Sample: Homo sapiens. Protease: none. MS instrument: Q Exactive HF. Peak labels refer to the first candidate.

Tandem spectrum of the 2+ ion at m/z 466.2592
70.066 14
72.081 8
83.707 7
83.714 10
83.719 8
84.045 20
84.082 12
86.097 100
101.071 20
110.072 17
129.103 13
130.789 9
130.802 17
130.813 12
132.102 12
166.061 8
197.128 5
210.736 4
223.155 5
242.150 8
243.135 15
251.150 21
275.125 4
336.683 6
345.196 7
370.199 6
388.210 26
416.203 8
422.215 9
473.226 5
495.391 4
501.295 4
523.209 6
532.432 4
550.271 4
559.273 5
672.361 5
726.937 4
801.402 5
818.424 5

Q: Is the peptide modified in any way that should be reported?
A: No, nothing to report.

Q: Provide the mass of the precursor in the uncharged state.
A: By the relation M = (m/z − 1.00728) × 2, M is 930.504 Da.

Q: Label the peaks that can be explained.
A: 132.102 -> y(1); 818.424 -> y(7); 251.150 -> b(2); 388.210 -> b(3); 501.295 -> b(4); 672.361 -> b(6); 336.683 -> b(6)(2+); 242.150 -> y(2)-H2O; 243.135 -> y(2)-NH3; 801.402 -> y(7)-NH3; 370.199 -> b(3)-H2O; 223.155 -> a(2); 275.125 -> HH internal; 422.215 -> HLGN internal; 84.045 -> Q-NH3 immonium; 86.097 -> L/I immonium; 101.071 -> Q immonium; 110.072 -> H immonium

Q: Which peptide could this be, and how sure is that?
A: IHHLGNQL (prob. 98%)

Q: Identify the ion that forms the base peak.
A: It is L/I immonium at m/z 86.097: the immonium ion of leucine or isoleucine.

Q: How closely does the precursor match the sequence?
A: The calculated m/z equals 466.2591; accordingly, the error equals +0.3 ppm.

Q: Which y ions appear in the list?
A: y1 and y7.

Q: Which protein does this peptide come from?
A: Transcription factor IIIB 90 kDa subunit (BRF1, Q92994), residues 93 to 100.